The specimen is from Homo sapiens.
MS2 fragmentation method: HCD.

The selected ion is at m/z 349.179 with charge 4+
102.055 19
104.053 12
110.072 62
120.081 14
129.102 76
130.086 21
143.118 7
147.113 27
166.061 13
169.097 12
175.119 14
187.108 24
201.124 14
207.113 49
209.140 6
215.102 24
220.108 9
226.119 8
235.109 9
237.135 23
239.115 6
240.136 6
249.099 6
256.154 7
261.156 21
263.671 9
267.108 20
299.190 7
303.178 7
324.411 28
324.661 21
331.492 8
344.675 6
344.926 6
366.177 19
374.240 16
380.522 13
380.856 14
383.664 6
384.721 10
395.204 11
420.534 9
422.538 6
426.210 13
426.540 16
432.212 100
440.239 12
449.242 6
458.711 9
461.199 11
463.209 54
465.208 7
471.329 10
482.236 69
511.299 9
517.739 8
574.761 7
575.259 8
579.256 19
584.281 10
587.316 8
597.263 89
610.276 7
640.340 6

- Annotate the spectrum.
  147.113 (y1 +K) | 261.156 (y2 +N) | 374.240 (y3 +L) | 511.299 (y4 +H) | 256.154 (y4²⁺) | 640.340 (y5 +E) | 384.721 (y6²⁺ +K) | 449.242 (y7²⁺ +E) | 432.212 (y10³⁺ +HEM) | 324.411 (y10⁴⁺) | 237.135 (b2 +VH) | 366.177 (b3 +E) | 129.102 (y1-H2O) | 130.086 (y1-NH3) | 440.239 (y7-H2O²⁺) | 209.140 (a2) | 344.675 (precursor-H2O⁴⁺) | 395.204 (KEH internal) | 102.055 (Imm-E) | 104.053 (Imm-M) | 110.072 (Imm-H) | 324.661 (y10⁴⁺+i) | 344.926 (precursor-H2O⁴⁺+i)

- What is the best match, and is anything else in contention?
  VHEMEKEHLNK
Confidence: 99%
Alternative assignments: -